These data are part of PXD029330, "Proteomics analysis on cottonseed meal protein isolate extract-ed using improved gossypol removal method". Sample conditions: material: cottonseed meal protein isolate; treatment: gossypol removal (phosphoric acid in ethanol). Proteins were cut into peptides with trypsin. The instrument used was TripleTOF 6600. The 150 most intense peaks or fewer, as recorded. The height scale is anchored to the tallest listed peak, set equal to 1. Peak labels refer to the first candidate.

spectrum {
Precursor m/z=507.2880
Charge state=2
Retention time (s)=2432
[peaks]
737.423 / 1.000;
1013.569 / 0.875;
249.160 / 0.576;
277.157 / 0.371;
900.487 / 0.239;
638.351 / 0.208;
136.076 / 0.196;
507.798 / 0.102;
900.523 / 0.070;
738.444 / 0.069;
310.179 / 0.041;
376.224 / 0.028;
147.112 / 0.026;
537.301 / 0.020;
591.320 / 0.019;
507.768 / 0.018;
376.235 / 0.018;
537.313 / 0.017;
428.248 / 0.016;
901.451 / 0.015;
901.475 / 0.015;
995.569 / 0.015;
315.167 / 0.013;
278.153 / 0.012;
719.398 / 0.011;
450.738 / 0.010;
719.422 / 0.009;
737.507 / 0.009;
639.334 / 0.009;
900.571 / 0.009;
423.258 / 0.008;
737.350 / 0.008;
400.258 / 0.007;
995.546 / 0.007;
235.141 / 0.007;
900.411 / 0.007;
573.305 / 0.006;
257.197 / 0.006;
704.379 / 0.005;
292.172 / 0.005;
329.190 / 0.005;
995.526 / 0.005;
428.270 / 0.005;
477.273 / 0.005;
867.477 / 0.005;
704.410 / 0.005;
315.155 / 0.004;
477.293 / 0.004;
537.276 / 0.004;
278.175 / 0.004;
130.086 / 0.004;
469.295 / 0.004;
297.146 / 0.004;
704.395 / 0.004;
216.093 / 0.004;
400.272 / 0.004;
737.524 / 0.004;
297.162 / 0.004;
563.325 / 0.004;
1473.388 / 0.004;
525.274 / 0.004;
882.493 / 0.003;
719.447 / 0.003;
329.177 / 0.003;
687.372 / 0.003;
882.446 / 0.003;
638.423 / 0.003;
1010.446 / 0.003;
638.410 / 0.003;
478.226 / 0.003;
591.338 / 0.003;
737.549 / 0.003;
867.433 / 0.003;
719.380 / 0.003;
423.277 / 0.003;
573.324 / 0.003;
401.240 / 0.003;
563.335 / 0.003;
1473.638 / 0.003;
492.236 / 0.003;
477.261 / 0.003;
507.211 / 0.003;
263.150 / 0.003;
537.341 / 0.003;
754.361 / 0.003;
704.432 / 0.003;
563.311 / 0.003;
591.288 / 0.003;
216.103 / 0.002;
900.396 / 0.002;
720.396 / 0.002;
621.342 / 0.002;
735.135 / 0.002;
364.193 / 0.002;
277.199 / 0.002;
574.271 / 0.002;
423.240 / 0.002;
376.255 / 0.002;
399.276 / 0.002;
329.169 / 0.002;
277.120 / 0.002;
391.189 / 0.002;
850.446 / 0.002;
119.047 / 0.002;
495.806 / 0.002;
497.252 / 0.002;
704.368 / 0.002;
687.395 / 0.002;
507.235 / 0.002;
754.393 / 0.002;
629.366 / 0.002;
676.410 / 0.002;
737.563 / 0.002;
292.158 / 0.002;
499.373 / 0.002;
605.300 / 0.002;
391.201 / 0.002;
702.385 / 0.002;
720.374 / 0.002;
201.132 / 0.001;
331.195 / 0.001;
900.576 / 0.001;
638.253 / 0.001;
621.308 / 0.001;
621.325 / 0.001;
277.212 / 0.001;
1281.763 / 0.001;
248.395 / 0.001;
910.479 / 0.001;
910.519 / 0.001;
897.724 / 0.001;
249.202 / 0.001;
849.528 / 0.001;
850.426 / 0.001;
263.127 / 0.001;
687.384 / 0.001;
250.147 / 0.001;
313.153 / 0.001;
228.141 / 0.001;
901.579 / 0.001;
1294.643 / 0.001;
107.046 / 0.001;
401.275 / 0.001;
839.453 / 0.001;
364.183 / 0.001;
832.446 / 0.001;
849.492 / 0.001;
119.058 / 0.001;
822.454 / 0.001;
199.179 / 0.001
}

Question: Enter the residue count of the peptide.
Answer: The peptide is 8 residues long.

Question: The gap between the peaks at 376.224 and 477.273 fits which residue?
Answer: The residue matching the gap of 101.049 is threonine (T), residue mass 101.048.

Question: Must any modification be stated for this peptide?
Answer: No, none to report.

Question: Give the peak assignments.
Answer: 147.11 y1 | 310.18 y2 | 423.26 y3 | 537.30 y4 | 638.35 y5 | 737.42 y6 | 900.49 y7 | 450.74 y7++ | 277.16 b2 | 376.22 b3 | 477.27 b4 | 591.32 b5 | 704.40 b6 | 867.48 b7 | 130.09 y1-NH3 | 621.33 y5-NH3 | 719.40 y6-H2O | 573.31 b5-H2O | 687.37 b6-NH3 | 850.45 b7-NH3 | 249.16 a2 | 563.33 a5 | 676.41 a6 | 1013.57 parent | 315.17 internal VTN | 391.20 internal NIY | 136.08 imm. Y

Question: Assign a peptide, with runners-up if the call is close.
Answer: LYVTNIYK
Conf.: firm
Lower-ranked matches: none in contention

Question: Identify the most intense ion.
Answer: m/z 737.423, ion y6, the last 6 residues (VTNIYK), charge 1+.

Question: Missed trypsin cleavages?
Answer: Zero missed sites.